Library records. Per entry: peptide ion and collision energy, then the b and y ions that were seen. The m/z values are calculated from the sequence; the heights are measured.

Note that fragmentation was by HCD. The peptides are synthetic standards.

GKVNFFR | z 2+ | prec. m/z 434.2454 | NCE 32
175.119	13	y1
186.124	38	b2
285.192	11	b3
322.187	6	y2
405.735	6	y6 2+
469.256	14	y3
583.299	67	y4
682.367	100	y5

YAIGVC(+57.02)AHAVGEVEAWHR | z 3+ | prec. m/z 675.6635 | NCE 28
175.119	9	y1
235.108	49	b2
312.178	3	y2
348.192	6	b3
349.672	2	y5 2+
405.213	2	b4
498.257	6	y3
504.282	2	b5
569.294	8	y4
645.821	7	y11 2+
664.327	2	b13 2+
681.339	8	y12 2+
698.337	9	y5
761.354	30	y13 2+
797.405	8	y6
810.889	12	y14 2+
839.399	100	y15 2+
895.941	73	y16 2+
926.448	7	y7
931.460	23	y17 2+
983.469	17	y8
1082.538	9	y9
1153.575	8	y10
1290.634	2	y11

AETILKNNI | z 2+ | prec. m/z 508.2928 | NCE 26
132.102	11	y1
201.087	85	b2
246.145	5	y2
302.135	40	b3
357.729	3	y6 2+
360.188	6	y3
408.253	10	y7 2+
415.219	10	b4
442.745	7	b8 2+
488.283	42	y4
528.303	5	b5
601.367	100	y5
656.398	2	b6
714.451	37	y6
770.441	9	b7
815.499	84	y7
884.484	18	b8

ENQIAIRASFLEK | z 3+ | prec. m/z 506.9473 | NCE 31
147.113	11	y1
244.093	2	b2
276.155	6	y2
372.151	2	b3
389.239	2	y3
425.743	8	y7 2+
482.285	17	y8 2+
517.803	100	y9 2+
536.308	2	y4
574.345	33	y10 2+
623.340	1	y5
638.375	17	y11 2+
694.377	2	y6
695.396	6	y12 2+
1034.599	1	y9

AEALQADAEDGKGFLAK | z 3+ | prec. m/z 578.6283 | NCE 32
147.113	19	y1
201.087	100	b2
218.150	18	y2
268.166	2	y5 2+
272.124	56	b3
331.234	6	y3
360.724	4	y7 2+
385.208	5	b4
418.237	5	y8 2+
478.302	3	y4
482.759	4	y9 2+
513.267	3	b5
518.277	17	y10 2+
535.324	14	y5
575.791	15	y11 2+
611.309	47	y12 2+
663.419	2	y6
675.338	29	y13 2+
699.331	2	b7
720.440	15	y7
731.880	16	y14 2+
767.399	23	y15 2+
831.920	2	y16 2+
835.467	14	y8
964.510	10	y9
1035.547	11	y10
1150.574	14	y11
1221.611	17	y12
1349.670	2	y13

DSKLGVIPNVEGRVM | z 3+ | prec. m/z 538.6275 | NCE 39
150.058	8	y1
203.066	2	b2
249.127	5	y2
331.161	8	b3
357.213	2	b7 2+
405.228	3	y3
405.740	1	b8 2+
444.245	15	b4
451.232	31	y8 2+
462.249	83	y4
501.267	15	b5
512.295	2	b10 2+
591.292	100	y5
600.335	54	b6
690.360	59	y6
713.419	28	b7
804.403	62	y7
901.456	45	y8
924.515	6	b9